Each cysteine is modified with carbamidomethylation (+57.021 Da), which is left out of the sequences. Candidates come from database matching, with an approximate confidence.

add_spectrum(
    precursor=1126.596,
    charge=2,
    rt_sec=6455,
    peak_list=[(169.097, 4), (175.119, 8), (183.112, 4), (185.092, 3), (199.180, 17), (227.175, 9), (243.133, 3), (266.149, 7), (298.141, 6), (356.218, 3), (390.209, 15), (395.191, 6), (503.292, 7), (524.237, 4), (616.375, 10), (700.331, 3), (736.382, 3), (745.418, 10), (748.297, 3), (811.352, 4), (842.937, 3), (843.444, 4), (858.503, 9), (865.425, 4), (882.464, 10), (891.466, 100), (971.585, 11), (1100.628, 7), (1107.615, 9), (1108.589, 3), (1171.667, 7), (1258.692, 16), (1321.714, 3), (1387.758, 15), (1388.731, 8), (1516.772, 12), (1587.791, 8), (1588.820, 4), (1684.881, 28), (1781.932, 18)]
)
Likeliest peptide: LLEDPPAEESAELLELLSQR - fairly high
Molecular formula: C98H162N24O36
Explained intensity: 87%
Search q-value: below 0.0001
From protein: aconitate hydratase (PANT1444_LOCUS17584, A0A7S0HWX6)
Protein's organism: Phaeocystis antarctica
Assigned peaks: y16++ (891.47); y15 (1684.88); y16 (1781.93); a2 (199.18); y11 (1258.69); y12 (1387.76); y3 (390.21); y13 (1516.77); y8 (971.59); y6 (745.42); y16-H2O++ (882.46); y5 (616.38); b2 (227.18); y7 (858.50); y1 (175.12); y10 (1171.67); y9 (1100.63); y4 (503.29); internal-PPA (266.15); internal-PAE (298.14); internal-PPAE (395.19); internal-PA (169.10); b8 (865.43); y15++ 13C (843.44); internal-PPAEE (524.24); y15++ (842.94); b3 (356.22); b7 (736.38); internal-LE (243.13)

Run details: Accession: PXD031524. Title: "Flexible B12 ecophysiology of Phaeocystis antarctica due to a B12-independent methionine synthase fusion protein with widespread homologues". Derived from Phaeocystis antarctica. Digestion was done with trypsin. The experiment used Q Exactive as its mass spectrometer.